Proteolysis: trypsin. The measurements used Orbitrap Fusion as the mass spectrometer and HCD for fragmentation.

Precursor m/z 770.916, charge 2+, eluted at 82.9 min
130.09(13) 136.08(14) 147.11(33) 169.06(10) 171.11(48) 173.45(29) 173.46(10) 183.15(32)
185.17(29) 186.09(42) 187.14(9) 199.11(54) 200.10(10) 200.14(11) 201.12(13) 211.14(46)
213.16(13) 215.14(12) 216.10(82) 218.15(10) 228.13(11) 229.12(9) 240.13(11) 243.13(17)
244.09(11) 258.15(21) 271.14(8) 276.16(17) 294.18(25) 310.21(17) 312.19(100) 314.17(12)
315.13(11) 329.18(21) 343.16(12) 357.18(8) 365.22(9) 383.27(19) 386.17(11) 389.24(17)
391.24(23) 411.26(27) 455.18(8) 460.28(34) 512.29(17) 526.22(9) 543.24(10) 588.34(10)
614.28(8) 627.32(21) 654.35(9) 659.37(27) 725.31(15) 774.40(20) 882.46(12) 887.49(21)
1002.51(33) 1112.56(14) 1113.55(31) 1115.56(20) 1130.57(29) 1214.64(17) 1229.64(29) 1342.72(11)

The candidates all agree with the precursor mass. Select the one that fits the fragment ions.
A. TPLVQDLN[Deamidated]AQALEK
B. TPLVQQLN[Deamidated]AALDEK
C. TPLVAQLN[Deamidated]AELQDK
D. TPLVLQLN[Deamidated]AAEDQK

TPLVQDLN[Deamidated]AQALEK, candidate A.

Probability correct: 99%
Labelled peaks: 147.11 -> y1 +K, 276.16 -> y2 +E, 389.24 -> y3 +L, 460.28 -> y4 +A, 588.34 -> y5 +Q, 659.37 -> y6 +A, 774.40 -> y7 +N[Deamidated], 887.49 -> y8 +L, 1002.51 -> y9 +D, 1130.57 -> y10 +Q, 1229.64 -> y11 +V, 1342.72 -> y12 +L, 199.11 -> b2 +TP, 312.19 -> b3 +L, 411.26 -> b4 +V, 654.35 -> b6 +QD, 882.46 -> b8 +LN[Deamidated], 130.09 -> y1-NH3, 258.15 -> y2-H2O, 1112.56 -> y10-H2O, 1113.55 -> y10-NH3, 294.18 -> b3-H2O, 171.11 -> a2, 383.27 -> a4, 183.15 -> int(PL-CO), 185.17 -> int(LV-CO), 200.10 -> int(AQ), 200.14 -> int(VQ-CO), 201.12 -> int(DL-CO), 211.14 -> int(PL), 213.16 -> int(LV), 215.14 -> int(LE-CO), 216.10 -> int(QD-CO), 228.13 -> int(VQ), 229.12 -> int(DL), 243.13 -> int(LE), 244.09 -> int(QD), 271.14 -> int(AQA), 310.21 -> int(PLV), 314.17 -> int(ALE), 315.13 -> int(N[Deamidated]AQ), 343.16 -> int(VQD), 357.18 -> int(QDL), 386.17 -> int(N[Deamidated]AQA)